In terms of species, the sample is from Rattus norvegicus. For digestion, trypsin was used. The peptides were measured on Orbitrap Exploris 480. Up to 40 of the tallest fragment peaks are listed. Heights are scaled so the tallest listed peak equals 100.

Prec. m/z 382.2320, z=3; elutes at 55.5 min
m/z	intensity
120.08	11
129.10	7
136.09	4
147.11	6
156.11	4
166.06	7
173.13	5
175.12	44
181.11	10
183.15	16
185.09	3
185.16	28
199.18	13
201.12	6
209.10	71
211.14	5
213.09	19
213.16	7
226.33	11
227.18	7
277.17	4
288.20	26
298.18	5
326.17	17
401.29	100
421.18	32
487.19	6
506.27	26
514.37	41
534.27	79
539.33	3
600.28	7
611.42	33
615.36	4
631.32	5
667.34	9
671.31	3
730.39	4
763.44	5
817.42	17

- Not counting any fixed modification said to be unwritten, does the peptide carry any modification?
  No, none to report.

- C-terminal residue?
  Arginine, written R.

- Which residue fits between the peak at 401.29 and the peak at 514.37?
  The peaks are 113.08 apart, matching leucine or isoleucine (L/I) with residue mass 113.08.

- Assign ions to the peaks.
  [(401.29, "y3"), (534.27, "b5"), (209.10, "b2"), (175.12, "y1"), (514.37, "y4"), (611.42, "y5"), (421.18, "b4"), (288.20, "y2"), (506.27, "a5"), (213.09, "internal PD"), (326.17, "internal PDL"), (183.15, "internal LP-CO"), (199.18, "internal IL-CO"), (181.11, "a2"), (227.18, "internal IL"), (211.14, "internal LP"), (631.32, "b6"), (185.09, "internal PD-CO")]

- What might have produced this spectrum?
  1. AHPDLPILIR (prob. 99%)

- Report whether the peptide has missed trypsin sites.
  No site was missed.

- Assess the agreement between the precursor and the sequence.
  With a calculated m/z of 382.2328, the error comes to -2.0 ppm.